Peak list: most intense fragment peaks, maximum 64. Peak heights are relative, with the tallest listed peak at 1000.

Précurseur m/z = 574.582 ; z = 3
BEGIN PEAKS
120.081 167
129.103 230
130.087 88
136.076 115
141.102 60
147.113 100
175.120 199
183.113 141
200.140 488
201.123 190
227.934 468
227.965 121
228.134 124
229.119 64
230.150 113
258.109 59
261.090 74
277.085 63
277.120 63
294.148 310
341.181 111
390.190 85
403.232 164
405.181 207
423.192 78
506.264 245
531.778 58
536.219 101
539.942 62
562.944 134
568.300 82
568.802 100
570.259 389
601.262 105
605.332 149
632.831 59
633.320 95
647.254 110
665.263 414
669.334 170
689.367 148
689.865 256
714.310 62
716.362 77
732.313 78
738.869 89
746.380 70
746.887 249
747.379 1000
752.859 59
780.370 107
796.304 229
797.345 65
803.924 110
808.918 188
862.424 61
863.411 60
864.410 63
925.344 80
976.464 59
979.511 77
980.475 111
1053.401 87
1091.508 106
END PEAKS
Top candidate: KM(ox)EMEMEQVFEM(ox)K
Confidence: moderate, 75%
Also possible: KMEM(ox)EMEQVFEM(ox)K, very weak, 25%
Neutral mass: 1720.724 Da
Matched peaks (first sequence): 120.081 is imm(F); 129.103 is y1-H2O+; 130.087 is y1-NH3+; 147.113 is y1+; 230.150 is y2-CH4SO+; 277.120 is y2-NH3+; 294.148 is y2+; 341.181 is b3-CH4SO+; 390.190 is y6-H2O++; 405.181 is b3+; 423.192 is y3+; 506.264 is y4-CH4SO+; 536.219 is b4+; 570.259 is y4+; 601.262 is b5-CH4SO+; 605.332 is y5-CH4SO+; 647.254 is b5-H2O+; 665.263 is b5+; 669.334 is y5+; 780.370 is y6-NH3+; 796.304 is b6+; 925.344 is b7+; 1053.401 is b8+

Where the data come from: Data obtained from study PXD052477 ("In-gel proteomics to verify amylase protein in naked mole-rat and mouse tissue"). The study covers Mus musculus and Heterocephalus glaber. Recorded for this sample: extract: in-gel tryptic digest. Digest: trypsin. The measurements used Orbitrap Exploris 480 as the mass spectrometer and HCD for fragmentation.